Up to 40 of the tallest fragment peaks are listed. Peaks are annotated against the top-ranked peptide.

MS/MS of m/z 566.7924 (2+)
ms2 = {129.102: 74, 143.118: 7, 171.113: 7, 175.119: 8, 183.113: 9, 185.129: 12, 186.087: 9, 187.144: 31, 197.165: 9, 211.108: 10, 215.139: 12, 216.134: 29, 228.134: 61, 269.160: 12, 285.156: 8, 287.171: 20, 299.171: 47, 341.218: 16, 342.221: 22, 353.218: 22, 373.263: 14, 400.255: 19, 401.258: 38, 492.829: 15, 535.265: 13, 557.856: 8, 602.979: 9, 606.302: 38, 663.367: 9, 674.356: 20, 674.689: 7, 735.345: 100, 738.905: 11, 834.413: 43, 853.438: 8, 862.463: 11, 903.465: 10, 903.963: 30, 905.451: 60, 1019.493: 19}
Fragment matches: 735.345 -> y6 | 228.134 -> b2 | 905.451 -> y8 | 299.171 -> b3 | 834.413 -> y7 | 606.302 -> y5 | 1019.493 -> y9 | 535.265 -> y4 | 211.108 -> b2-NH3 | 186.087 -> internal NA | 285.156 -> internal NAV | 175.119 -> y1 | 143.118 -> internal AV-CO | 171.113 -> internal AV
Peptide: INAVEASC(+57.02)IR (99%)
PTMs: carbamidomethylation on C8
Theoretical neutral mass: 1131.5706 Da
Mass error: -0.3 ppm
Intensity explained: 47%
Precursor neutral mass: 1131.570 Da
Termini: one end was not made by the enzyme
Order not shown by the fragments: S7-I9

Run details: Source species: Homo sapiens. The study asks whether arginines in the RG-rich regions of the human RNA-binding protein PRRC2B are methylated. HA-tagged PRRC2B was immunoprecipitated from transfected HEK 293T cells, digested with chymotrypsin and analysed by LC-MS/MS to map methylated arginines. Peptides were generated by digestion with chymotrypsin. Spectra were acquired by HCD fragmentation; the instrument was Q Exactive.